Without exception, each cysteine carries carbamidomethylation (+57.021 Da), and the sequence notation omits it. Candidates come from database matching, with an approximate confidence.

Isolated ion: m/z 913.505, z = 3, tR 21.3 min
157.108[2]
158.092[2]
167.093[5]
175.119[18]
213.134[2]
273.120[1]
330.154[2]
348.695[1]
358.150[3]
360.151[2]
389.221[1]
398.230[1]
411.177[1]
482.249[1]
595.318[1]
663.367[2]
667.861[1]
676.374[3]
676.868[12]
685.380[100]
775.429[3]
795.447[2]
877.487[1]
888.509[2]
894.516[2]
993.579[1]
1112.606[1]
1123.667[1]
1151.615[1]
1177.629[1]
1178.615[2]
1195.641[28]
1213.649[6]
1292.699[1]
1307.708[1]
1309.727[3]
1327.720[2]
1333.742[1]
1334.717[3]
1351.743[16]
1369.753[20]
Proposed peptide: RLILSATERDTLLALPESQDDLIR
P(correct): 0.60
Precursor neutral mass: 2737.493 Da
Ions assigned: 175.119 [y1] | 1178.615 [y21++] | 1369.753 [b12] | 685.380 [b12++] | 157.108 [y1-H2O] | 158.092 [y1-NH3] | 676.374 [y12-H2O++] | 1351.743 [b12-H2O] | 676.868 [b12-NH3++]

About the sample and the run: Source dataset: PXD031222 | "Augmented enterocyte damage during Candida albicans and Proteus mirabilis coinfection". Species listed for the study: Candida albicans and Proteus mirabilis HI4320. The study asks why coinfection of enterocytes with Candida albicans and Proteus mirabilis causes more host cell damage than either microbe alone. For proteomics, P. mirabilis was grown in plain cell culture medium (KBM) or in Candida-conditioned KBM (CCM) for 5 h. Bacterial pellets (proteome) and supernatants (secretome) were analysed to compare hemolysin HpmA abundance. The sample: strain: HI4320; medium: KBM cell culture medium; treatment: none (unconditioned medium); time: 5 h. Digestion was done with trypsin. The experiment used Q Exactive HF as its mass spectrometer.